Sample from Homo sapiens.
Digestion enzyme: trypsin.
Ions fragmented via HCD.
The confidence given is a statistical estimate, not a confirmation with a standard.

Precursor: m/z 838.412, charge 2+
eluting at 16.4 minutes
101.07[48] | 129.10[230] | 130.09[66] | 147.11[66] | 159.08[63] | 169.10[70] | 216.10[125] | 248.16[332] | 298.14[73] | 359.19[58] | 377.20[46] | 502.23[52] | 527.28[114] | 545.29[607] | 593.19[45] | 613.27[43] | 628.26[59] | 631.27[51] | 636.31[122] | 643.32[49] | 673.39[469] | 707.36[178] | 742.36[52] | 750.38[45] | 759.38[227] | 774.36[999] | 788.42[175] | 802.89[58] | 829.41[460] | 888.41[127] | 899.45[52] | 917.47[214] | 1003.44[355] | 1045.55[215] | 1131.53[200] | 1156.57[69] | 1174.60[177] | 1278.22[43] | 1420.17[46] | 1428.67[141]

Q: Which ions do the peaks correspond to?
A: 147.11 y1, 248.16 y2, 377.20 y3, 545.29 y5, 673.39 y6, 788.42 y7, 917.47 y8, 1045.55 y9, 1174.60 y10, 759.38 y13²⁺, 802.89 y14²⁺, 159.08 b2, 502.23 b5, 631.27 b6, 888.41 b8, 1003.44 b9, 1131.53 b10, 1428.67 b13, 129.10 y1-H2O, 130.09 y1-NH3, 359.19 y3-H2O, 527.28 y5-H2O, 899.45 y8-H2O, 1156.57 y10-H2O, 643.32 y11-NH3²⁺, 707.36 y12-NH3²⁺, 750.38 y13-H2O²⁺, 613.27 b6-H2O, 829.41 parent-H2O²⁺, 169.10 int. PA, 216.10 int. SQ, 298.14 int. PAE, 101.07 immonium Q

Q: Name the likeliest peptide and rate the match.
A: ASSQQEKEDKPAETK
Posterior probability: 0.99
Runners-up: none

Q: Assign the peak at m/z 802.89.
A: That peak, m/z 802.89, is y14²⁺: the last 14 residues (SSQQEKEDKPAETK), charge 2+.

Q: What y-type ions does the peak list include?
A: y1, y2, y3, y5, y6, y7, y8, y9, y10, y13 and y14.